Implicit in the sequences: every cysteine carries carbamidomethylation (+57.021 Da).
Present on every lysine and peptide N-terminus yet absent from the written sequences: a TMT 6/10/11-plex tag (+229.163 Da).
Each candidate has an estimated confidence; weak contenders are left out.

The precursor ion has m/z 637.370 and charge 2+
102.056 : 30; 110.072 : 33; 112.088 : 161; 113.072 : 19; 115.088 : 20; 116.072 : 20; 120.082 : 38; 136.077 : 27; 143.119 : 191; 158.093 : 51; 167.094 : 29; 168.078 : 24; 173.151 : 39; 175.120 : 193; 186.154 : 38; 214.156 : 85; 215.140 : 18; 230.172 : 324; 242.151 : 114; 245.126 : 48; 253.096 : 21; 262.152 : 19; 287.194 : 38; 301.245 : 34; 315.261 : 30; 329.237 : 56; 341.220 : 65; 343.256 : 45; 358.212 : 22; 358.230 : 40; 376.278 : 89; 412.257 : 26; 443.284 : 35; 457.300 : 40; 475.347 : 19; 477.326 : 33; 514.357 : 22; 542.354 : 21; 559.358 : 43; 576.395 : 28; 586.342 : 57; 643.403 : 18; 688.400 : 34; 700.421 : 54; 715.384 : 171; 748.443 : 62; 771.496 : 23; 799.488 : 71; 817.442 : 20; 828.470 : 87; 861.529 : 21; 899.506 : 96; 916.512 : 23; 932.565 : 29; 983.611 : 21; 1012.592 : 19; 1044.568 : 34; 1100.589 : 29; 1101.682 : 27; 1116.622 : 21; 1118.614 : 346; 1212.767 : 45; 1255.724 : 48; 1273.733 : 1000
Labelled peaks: 175.120 y1, 262.152 y2, 559.358 y5, 688.400 y6, 817.442 y7, 916.512 y8, 287.194 b1, 358.230 b2, 457.300 b3, 586.342 b4, 715.384 b5, 828.470 b6, 899.506 b7, 1012.592 b8, 158.093 y1-NH3, 245.126 y2-NH3, 358.212 y3-NH3, 1273.733 precursor, 102.056 imm(E), 112.088 imm(R-NH3), 230.172 tag ion
Assignment: GAVEELALSR
Estimated probability: 99%
PTMs: only the fixed ones; Cleavages seen: 9 of 9; Protein: UDP-N-acetylmuramoylalanine--D-glutamate ligase (murD, Q0K6M2); Precursor neutral mass: 1272.725 Da

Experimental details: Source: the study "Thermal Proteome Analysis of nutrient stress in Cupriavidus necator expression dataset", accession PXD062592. The biological material was derived from Cupriavidus necator H16. The sample: strain: H16; material: cells. Proteins were subjected to digestion with trypsin. The spectra were recorded on Q Exactive. Charge deconvolution was applied to those fragments whose charge was readable.